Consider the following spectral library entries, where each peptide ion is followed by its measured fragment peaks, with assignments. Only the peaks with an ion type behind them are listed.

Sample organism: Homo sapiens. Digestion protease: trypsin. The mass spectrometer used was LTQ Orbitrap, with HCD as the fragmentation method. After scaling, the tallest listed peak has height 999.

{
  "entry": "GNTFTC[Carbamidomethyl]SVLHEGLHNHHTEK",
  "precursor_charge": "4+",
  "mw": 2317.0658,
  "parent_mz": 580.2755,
  "ms2": [[120.08,999,"immonium F"],[129.10,355,"y(1)-H2O+"],[130.09,175,"y(1)-NH3+"],[133.04,92,"immonium C(cam)"],[147.11,241,"y(1)+"],[155.05,130,"b(2)-NH3+"],[172.07,334,"b(2)+"],[188.10,91,"internal NT-CO"],[216.10,74,"internal NT"],[249.12,126,"y(4)-NH3++"],[251.15,73,"internal LH"],[255.11,102,"b(3)-H2O+"],[258.15,95,"y(2)-H2O+"],[262.09,110,"internal TC[Carbamidomethyl]"],[273.12,98,"b(3)+"],[276.16,75,"y(2)+"],[377.20,153,"y(3)+"],[496.25,68,"y(4)-H2O+"],[514.27,153,"y(4)+"],[546.61,61,"y(14)+++"],[599.96,83,"y(15)+++"],[600.29,122,"y(15)+++ iso1"],[633.64,101,"y(16)+++"],[651.32,116,"y(5)+"],[660.81,74,"y(11)-H2O++"],[661.31,102,"y(11)-NH3++"],[669.82,246,"y(11)++"],[717.35,79,"y(12)-H2O++"],[726.36,183,"y(12)++"],[726.86,191,"y(12)++ iso1"],[765.37,84,"y(6)+"],[775.90,87,"y(13)++"],[810.91,108,"y(14)-NH3++"],[819.41,231,"y(14)++"],[890.92,71,"y(15)-NH3++"],[899.42,128,"y(15)++"],[902.43,82,"y(7)+"],[949.95,124,"y(16)++"],[1072.53,83,"y(9)+"]]
}
ID confidence: firm, 99%